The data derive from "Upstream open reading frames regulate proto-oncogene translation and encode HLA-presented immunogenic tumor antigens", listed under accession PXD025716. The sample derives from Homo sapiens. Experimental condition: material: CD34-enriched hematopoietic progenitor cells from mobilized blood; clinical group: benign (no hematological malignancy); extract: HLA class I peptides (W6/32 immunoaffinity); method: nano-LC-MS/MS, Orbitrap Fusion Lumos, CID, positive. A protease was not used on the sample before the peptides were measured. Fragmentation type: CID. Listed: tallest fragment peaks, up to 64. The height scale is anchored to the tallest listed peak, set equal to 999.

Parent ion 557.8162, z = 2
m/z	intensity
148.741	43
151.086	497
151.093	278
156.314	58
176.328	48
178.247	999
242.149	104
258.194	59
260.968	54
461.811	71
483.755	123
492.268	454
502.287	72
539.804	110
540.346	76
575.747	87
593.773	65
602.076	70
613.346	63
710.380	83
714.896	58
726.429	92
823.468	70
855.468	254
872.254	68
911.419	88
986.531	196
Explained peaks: y2-H2O (242.15), b8-NH3^2+ (483.76), b8^2+ (492.27), y4 (502.29), b5 (613.35), y6 (710.38), b6 (726.43), y7 (823.47), b7 (855.47), y8 (986.53)
Proposed sequence: KYLAHLEQL (confidence 99%)
Mods: none | Chemical formula: C52H83N13O14 | Precursor error: -0.4 ppm | Taxon: Homo sapiens | Measured neutral mass: 1113.618 Da | Order not shown by the fragments: A4-H5